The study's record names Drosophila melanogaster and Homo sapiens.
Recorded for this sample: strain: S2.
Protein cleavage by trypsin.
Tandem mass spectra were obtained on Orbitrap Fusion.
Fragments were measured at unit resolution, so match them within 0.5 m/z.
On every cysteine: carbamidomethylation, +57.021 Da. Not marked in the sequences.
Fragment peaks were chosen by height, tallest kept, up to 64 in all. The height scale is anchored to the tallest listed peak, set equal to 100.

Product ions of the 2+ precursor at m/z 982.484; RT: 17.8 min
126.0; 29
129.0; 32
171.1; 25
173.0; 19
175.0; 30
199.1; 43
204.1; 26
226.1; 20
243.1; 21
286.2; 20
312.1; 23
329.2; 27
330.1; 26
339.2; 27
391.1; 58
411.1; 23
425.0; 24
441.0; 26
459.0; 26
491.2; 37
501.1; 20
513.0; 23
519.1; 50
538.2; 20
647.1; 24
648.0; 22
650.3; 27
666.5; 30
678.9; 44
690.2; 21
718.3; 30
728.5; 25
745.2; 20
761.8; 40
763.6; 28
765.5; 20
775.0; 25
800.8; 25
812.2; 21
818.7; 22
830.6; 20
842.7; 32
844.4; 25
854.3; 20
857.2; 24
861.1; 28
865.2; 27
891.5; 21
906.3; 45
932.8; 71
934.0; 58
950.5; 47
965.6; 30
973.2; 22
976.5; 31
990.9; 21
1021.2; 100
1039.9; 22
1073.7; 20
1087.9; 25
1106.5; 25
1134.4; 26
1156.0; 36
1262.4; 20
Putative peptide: VVLESSSQLDSTAQQESR
P(correct): 99%
Chemical formula: C79H134N24O34; Calculated monoisotopic mass: 1962.9494 Da; Bond coverage: 13 of 17; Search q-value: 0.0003; Residues whose order the peaks leave open: S11-T12, E16-S17
Matched peaks: 171.1 = a2+, 175.0 = y1+, 199.1 = b2+, 312.1 = b3+, 391.1 = y3+, 441.0 = b4+, 501.1 = y4-H2O+, 519.1 = y4+, 647.1 = y5+, 718.3 = y6+, 812.2 = b8-H2O+, 830.6 = b8+, 906.3 = y8+, 932.8 = y17++, 1021.2 = y9+, 1134.4 = y10+, 1262.4 = y11+